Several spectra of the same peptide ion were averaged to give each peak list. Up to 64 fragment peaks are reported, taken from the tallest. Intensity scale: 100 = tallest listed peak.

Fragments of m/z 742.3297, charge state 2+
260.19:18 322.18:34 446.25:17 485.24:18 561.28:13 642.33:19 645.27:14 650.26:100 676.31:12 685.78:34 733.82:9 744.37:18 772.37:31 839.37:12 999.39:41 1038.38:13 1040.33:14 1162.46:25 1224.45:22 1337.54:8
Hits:
1. LAHYC[Carbamidomethyl]YDDADLK, 99%
Modified residues: carbamidomethylation on C5; Elemental formula: C65H94N16O22S; Monoisotopic mass: 1482.6449 Da; Intensity explained: 81%; Cleavages seen: 10 of 11
Fragment assignments:
m/z 260.19: y2
m/z 322.18: b3
m/z 446.25: y4
m/z 485.24: b4
m/z 561.28: y5
m/z 645.27: b5
m/z 650.26: y10^2+
m/z 676.31: y6
m/z 685.78: y11^2+
m/z 839.37: y7
m/z 999.39: y8
m/z 1038.38: b8
m/z 1162.46: y9
m/z 1224.45: b10
m/z 1337.54: b11

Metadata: This sample is of Zea mays origin. Ions fragmented via CID.